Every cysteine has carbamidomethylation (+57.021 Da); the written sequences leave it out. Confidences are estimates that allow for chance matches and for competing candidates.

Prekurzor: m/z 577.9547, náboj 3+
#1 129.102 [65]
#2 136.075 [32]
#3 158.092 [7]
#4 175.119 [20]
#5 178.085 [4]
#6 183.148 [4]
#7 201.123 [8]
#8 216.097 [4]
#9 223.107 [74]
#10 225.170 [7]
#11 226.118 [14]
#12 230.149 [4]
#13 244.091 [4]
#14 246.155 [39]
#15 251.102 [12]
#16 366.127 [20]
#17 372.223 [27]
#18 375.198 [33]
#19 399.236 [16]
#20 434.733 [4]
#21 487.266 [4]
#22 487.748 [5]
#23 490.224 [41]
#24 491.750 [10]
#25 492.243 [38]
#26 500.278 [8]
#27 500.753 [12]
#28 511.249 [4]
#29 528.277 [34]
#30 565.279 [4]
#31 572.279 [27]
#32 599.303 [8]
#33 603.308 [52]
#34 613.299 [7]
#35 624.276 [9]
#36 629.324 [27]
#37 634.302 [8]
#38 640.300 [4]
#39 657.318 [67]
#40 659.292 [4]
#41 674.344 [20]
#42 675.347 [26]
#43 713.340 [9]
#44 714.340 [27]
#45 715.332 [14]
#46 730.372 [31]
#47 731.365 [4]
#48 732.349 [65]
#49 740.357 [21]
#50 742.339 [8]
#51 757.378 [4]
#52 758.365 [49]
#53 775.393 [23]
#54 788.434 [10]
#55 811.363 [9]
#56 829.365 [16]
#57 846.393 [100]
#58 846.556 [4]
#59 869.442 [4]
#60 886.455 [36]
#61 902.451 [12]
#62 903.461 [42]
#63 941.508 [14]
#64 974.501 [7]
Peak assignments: y1 175.119, y2 246.155, y3 375.198, y4 490.224, y5 603.308, y6 732.349, y7 846.393, y8++ 487.748, b3 399.236, b4 528.277, b5 657.318, b6 758.365, b7 886.455, b8++ 500.753, b9++ 565.279, y1-NH3 158.092, y6-H2O 714.340, y6-NH3 715.332, y7-NH3 829.365, b4-NH3 511.249, b5-NH3 640.300, b6-H2O 740.357, b7-NH3 869.442, b7-H2O++ 434.733, b8-H2O++ 491.750, b8-NH3++ 492.243, b10-NH3++ 613.299, a4 500.278, a5 629.324, a6 730.372, parent-NH3+++ 572.279, int(NE-CO) 216.097, int(TK) 230.149, int(NE) 244.091
Proposed peptides: {"RIEEETKNELDEAR": "99%"}
Modified residues: none; Intensity explained: 63%; Backbone bonds with an ion: 11 of 13; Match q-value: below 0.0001; From protein: Phosphatidylinositol transfer protein N-terminal domain-containing protein (MEDL_17288, A0A8S3R4W8); Protein positions: 258-271; Neutral mass: 1730.842 Da; Order taken from the database: R1-E3

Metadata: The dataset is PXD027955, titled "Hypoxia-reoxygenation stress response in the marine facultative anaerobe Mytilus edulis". Source organism: Mytilus edulis. Recorded for this sample: material: digestive gland mitochondria; extract: phosphoprotein enrichment; treatment: hypoxia-reoxygenation (10 min anoxia, 15 min reoxygenation). The digest was prepared with trypsin. The mass spectrometer was Q Exactive.